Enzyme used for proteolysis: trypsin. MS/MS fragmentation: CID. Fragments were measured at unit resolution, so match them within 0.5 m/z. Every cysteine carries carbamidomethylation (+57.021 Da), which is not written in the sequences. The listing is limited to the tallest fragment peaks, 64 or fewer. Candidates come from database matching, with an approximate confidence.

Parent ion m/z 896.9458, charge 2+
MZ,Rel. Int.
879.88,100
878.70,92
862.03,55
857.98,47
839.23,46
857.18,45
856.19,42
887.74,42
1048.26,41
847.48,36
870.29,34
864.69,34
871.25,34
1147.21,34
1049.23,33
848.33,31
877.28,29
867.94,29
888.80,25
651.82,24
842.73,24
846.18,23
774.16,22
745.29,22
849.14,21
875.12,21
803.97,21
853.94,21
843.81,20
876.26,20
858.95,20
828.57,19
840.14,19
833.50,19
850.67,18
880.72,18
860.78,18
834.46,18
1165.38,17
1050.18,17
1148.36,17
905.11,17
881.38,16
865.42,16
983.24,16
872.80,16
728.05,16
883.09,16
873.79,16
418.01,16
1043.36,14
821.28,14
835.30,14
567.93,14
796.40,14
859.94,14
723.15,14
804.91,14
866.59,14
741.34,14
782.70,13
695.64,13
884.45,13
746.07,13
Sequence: DATDDKVTVESAEATLK [0.90]
Chemical formula: C74H125N19O32; Precursor error: +1.8 ppm; Explained intensity: 18%; Cleavages seen: 5 of 16; Measured neutral mass: 1791.877 Da; Order taken from the database: T3-K6, V9-K17
Peak identities:
| m/z | ion |
|---|---|
| 839.23 | y16++ |
| 887.74 | precursor-H2O++ |
| 1048.26 | y10 |
| 1147.21 | y11 |
| 1049.23 | y10 isotope |
| 846.18 | b8 |
| 745.29 | b7 |
| 803.97 | y15++ |
| 1148.36 | y11 isotope |
| 728.05 | b7-NH3 |